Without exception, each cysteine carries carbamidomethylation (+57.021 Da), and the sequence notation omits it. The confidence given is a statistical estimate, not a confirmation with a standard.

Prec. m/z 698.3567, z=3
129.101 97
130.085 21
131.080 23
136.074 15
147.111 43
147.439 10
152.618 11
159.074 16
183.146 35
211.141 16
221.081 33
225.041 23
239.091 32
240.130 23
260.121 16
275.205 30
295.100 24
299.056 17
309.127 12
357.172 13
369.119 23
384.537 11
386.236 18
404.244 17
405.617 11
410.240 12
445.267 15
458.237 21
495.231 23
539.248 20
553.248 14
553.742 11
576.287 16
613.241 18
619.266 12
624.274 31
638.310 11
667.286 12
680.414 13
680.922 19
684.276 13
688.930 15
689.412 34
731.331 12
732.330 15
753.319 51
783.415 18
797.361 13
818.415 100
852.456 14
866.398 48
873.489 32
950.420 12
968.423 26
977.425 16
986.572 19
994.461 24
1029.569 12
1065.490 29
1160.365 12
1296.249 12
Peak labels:
147.111 → y1
495.231 → y5
624.274 → y6
753.319 → y7
866.398 → y8
994.461 → y9
1065.490 → y10
638.310 → y12^2
576.287 → b6
818.415 → b8
458.237 → b9^2
129.101 → y1-H2O
130.085 → y1-NH3
977.425 → y9-NH3
260.121 → internal AST
Proposed sequence: KASTSTLEPIAQIEESSSSK
Match probability: 0.90
Mods: none
Formula: C87H149N23O36
Precursor mass error: -2.5 ppm
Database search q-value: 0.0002
Order not fixed by the main ion series: K1-T6, L7-E8

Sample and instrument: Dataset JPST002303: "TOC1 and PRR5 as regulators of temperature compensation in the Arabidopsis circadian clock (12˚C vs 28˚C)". organism=Arabidopsis thaliana. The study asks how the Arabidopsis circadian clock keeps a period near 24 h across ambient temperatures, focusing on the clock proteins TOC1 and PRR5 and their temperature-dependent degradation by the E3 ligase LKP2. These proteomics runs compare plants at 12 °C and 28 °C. Peptides were generated by digestion with trypsin. Run on Orbitrap Exploris 480, fragmented with HCD.